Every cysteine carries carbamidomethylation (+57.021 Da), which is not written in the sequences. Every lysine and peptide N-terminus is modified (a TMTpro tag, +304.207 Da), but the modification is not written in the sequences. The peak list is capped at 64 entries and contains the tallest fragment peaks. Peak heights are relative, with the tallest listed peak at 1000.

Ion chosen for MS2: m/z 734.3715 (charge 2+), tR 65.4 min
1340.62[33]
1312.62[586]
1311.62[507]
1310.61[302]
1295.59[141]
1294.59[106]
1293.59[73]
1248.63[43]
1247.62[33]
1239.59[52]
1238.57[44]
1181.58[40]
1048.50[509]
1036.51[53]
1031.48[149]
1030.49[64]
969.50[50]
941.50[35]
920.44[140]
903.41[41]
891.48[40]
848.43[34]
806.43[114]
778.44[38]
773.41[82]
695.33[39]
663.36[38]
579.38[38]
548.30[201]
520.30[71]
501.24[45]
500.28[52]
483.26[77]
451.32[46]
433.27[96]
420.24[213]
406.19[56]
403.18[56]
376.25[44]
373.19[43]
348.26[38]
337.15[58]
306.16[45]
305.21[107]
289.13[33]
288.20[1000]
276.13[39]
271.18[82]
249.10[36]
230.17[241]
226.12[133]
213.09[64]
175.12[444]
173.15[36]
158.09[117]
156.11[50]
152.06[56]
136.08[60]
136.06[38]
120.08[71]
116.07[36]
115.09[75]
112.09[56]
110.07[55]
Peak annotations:
- 175.12: y1 +R
- 306.16: y2 +M
- 695.33: y5 +FQN
- 920.44: y7 +PQ
- 1048.50: y8 +Q
- 420.24: b1 +D
- 548.30: b2 +Q
- 773.41: b4 +PQ
- 158.09: y1-NH3
- 289.13: y2-NH3
- 403.18: y3-NH3
- 903.41: y7-NH3
- 1031.48: y8-NH3
- 520.30: a2
- 373.19: internal-PQF
- 501.24: internal-QPQF
- 112.09: imm R-NH3
- 120.08: imm F
- 305.21: tag ion
Candidate: DQPQFQNMR
Assignment confidence: confident, 99%
Formula: C56[13C]7H99N17[15N]2O19S
Precursor error: +1.6 ppm
Share of listed intensity explained: 33%
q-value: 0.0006
Organism: Homo sapiens
Neutral mass: 1466.728 Da
Residues the ladder does not order: P3-Q4, F5-N7
Likely interfering peptide: QSTNAYPDLR/2 at m/z 734.89, with y2 288.20, y4 500.28, b5 806.43, y7 848.43, b6 969.50, y9 1036.51, b8 1181.58

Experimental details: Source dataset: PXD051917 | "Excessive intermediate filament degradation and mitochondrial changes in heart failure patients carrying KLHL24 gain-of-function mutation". The origin of the sample is Homo sapiens. The enzyme used for digestion was trypsin. The mass spectrometer used was Orbitrap Exploris 480, with HCD as the fragmentation method.